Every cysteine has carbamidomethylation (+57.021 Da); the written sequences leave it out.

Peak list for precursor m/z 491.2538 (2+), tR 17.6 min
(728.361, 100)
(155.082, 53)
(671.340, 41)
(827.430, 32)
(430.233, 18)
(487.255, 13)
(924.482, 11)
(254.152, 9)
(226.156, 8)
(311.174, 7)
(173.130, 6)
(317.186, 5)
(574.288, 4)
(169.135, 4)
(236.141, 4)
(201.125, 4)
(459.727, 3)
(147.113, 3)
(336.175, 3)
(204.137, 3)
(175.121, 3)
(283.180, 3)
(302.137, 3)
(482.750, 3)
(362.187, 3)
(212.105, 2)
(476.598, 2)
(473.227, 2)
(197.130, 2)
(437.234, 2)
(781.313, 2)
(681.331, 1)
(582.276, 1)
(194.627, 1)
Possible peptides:
- GPVGPSGP[Oxidation]P[Oxidation]GK (good, 90%)
Mods: oxidation on P8 and oxidation on P9
Elemental formula: C42H68N12O15
Precursor error: +0.3 ppm
Explained intensity: 90%
Bonds covered: 10 of 10
From protein: Collagen alpha-1(III) chain (COL3A1, P02461)
Observed mass: 980.493 Da
Order not fixed by the main ion series: none
Labelled peaks:
(728.361, 100) [y8]
(155.082, 53) [b2]
(671.340, 41) [y7]
(827.430, 32) [y9]
(430.233, 18) [y4]
(487.255, 13) [y5]
(924.482, 11) [y10]
(254.152, 9) [b3]
(226.156, 8) [a3]
(311.174, 7) [b4]
(173.130, 6) [n/a]
(317.186, 5) [y3]
(574.288, 4) [y6]
(169.135, 4) [PV-CO internal]
(236.141, 4) [b3-H2O]
(201.125, 4) [n/a]
(459.727, 3) [n/a]
(147.113, 3) [y1]
(336.175, 3) [y7²⁺]
(204.137, 3) [y2]
(175.121, 3) [n/a]
(283.180, 3) [a4]
(302.137, 3) [n/a]
(482.750, 3) [n/a]
(362.187, 3) [n/a]
(212.105, 2) [n/a]
(476.598, 2) [n/a]
(473.227, 2) [n/a]
(197.130, 2) [PV internal]
(437.234, 2) [n/a]
(781.313, 2) [n/a]
(681.331, 1) [n/a]
(582.276, 1) [n/a]
(194.627, 1) [n/a]

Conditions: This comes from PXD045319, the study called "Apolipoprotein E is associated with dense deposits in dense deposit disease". Organism of origin: Homo sapiens. The sample: material: laser-microdissected glomeruli (FFPE kidney biopsy); clinical group: C3 glomerulonephritis. Proteolytic enzyme: trypsin.